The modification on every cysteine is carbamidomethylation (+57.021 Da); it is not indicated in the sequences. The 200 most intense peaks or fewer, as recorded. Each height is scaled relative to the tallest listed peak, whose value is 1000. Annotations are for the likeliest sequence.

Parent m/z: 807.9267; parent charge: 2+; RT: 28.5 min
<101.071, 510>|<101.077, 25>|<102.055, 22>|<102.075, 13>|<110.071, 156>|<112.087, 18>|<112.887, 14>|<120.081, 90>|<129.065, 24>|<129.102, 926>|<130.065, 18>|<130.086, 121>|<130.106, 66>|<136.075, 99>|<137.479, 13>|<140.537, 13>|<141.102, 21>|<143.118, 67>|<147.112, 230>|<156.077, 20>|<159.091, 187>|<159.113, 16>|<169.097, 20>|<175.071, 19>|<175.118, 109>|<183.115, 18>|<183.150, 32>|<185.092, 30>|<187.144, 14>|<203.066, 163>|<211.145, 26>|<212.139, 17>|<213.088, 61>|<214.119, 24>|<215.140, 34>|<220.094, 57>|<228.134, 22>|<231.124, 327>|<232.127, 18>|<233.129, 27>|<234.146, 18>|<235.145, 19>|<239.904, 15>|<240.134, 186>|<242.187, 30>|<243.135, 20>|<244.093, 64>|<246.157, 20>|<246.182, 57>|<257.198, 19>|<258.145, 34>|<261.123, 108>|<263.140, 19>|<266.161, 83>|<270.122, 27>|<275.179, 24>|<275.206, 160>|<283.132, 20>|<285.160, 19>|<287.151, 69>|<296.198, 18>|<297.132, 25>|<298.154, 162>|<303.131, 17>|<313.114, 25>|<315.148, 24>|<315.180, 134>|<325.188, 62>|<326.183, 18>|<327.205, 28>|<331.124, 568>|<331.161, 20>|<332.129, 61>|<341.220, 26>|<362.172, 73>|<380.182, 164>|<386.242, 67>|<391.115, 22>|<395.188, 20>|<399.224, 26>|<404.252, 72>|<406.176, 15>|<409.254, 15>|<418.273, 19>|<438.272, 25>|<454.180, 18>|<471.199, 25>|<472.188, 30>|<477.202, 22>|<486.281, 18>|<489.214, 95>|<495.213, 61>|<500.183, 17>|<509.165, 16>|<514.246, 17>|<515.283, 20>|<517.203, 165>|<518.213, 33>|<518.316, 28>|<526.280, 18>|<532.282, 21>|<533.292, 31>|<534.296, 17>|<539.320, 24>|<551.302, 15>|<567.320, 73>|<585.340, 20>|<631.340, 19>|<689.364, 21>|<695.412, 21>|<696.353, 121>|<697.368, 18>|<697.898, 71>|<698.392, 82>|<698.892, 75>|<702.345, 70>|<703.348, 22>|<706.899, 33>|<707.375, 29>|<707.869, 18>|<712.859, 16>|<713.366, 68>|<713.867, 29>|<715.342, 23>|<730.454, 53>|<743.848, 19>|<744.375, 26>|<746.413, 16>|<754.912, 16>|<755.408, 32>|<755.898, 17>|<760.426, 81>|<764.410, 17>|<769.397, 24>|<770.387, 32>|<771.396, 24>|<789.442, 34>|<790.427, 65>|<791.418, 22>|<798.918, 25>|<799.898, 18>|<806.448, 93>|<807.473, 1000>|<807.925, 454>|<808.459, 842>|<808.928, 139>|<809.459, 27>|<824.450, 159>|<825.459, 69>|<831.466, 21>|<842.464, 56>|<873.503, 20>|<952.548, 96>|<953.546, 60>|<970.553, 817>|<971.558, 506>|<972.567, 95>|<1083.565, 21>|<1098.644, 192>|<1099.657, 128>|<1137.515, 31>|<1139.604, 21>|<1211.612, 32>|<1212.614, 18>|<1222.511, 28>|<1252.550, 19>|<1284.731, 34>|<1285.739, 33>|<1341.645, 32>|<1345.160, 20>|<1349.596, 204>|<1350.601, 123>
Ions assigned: 147.112 is y1+; 275.206 is y2+; 404.252 is y3+; 533.292 is y4+; 760.426 is y6+; 873.503 is y7+; 970.553 is y8+; 1098.644 is y9+; 1284.731 is y10+; 706.899 is y11++; 764.410 is y12++; 203.066 is b2+; 331.124 is b3+; 517.203 is b4+; 1211.612 is b10+; 129.102 is y1-H2O+; 130.086 is y1-NH3+; 257.198 is y2-H2O+; 386.242 is y3-H2O+; 515.283 is y4-H2O+; 952.548 is y8-H2O+; 697.898 is y11-H2O++; 698.392 is y11-NH3++; 755.408 is y12-H2O++; 755.898 is y12-NH3++; 313.114 is b3-H2O+; 500.183 is b4-NH3+; 175.071 is a2+; 303.131 is a3+; 798.918 is parent-H2O++; 807.925 is parent++; 325.188 is internal PLN; 341.220 is internal LNL; 438.272 is internal PLNL; 696.353 is internal PLNLEE; 101.071 is Q immonium; 102.055 is E immonium; 159.091 is W immonium; 102.075 is Q immonium M+1; 130.106 is y1-H2O+ M+1; 332.129 is b3+ M+1; 534.296 is y4+ M+1; 698.892 is y11-NH3++ M+1; 953.546 is y8-H2O+ M+1; 971.558 is y8+ M+1; 972.567 is y8+ M+2; 1212.614 is b10+ M+1; 1285.739 is y10+ M+1
Best hit: SDQWKPLNLEEKK (0.99)
Molecular formula: C72H115N19O23; Explained intensity: 47%; Backbone bonds with an ion: 11 of 12; Source protein: Eukaryotic translation initiation factor 4 gamma 1 (EIF4G1, Q04637); Residues: 598-610; Observed mass: 1613.839 Da

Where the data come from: The sample analysed here came from Homo sapiens. The sample: run type: fraction series; strain: MHCC97H; material: cells; health: hepatocellular carcinoma; method: Q Exactive, data-dependent LC-MS/MS. The technique used to fragment the peptides was HCD.